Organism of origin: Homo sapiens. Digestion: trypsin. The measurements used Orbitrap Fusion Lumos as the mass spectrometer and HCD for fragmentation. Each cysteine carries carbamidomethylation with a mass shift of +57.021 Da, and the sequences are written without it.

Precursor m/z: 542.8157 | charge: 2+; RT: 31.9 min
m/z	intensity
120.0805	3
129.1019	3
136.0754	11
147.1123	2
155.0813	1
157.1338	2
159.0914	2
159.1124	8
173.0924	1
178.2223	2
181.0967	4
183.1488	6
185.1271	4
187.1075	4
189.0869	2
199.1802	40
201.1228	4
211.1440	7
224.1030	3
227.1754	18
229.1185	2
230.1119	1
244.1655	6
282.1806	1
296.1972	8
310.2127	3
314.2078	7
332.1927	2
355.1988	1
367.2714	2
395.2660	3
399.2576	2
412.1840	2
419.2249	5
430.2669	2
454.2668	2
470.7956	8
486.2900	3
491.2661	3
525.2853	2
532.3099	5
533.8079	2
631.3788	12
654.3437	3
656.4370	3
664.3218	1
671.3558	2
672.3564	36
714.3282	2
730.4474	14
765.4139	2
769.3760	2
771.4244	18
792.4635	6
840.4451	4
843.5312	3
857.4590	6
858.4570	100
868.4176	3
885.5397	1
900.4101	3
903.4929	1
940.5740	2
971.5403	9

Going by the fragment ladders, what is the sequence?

Taking the precursor at m/z 542.8157 with its charge of 2+, we get a neutral mass of 1083.617 Da.

y ions read from the C-terminal end; the starting point is water plus a proton (19.018):
y1 185.1271: +166.1093 = R(+10.01)
y3 399.2576: +214.1305 = maybe L/I + T; order not shown
y4 486.2900: +87.0324 = S
y ion 672.3564: +186.0664 = maybe W, or A + D, or E + G; order not shown
y ion 771.4244: +99.0680 = V
y ion 858.4570: +87.0326 = S
y ion 971.5403: +113.0833 = L/I
Subtract the last y ion from the whole peptide (MH+): 113.08 = L/I

b ladder as read from the N-terminus, with a proton (1.007) as the base:
b2 227.1754: +226.1681 = maybe L/I + L/I
b3 314.2078: +87.0324 = S

From these steps alone: LLSV[gap 186.0664]S[gap 214.1305]R[+10.0083]. Read L as L or I.

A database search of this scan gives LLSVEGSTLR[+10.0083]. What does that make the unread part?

The gap of 186.0664 is EG, calculated 186.064.
The gap of 214.1305 is TL, calculated 214.132.
Its calculated mass is 1083.616 Da, and the precursor gives 1083.617.

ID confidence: almost certain
Peak identities:
159.1124,internal-SV-CO
185.1271,y1
187.1075,internal-SV
189.0869,internal-ST
199.1802,a2
201.1228,internal-LS
227.1754,b2
229.1185,internal-VE
296.1972,b3-H2O
314.2078,b3
395.2660,b4-H2O
399.2576,y3
486.2900,y4
533.8079,precursor-H2O(2+)
654.3437,y6-H2O
672.3564,y6
771.4244,y7
840.4451,y8-H2O
858.4570,y8
971.5403,y9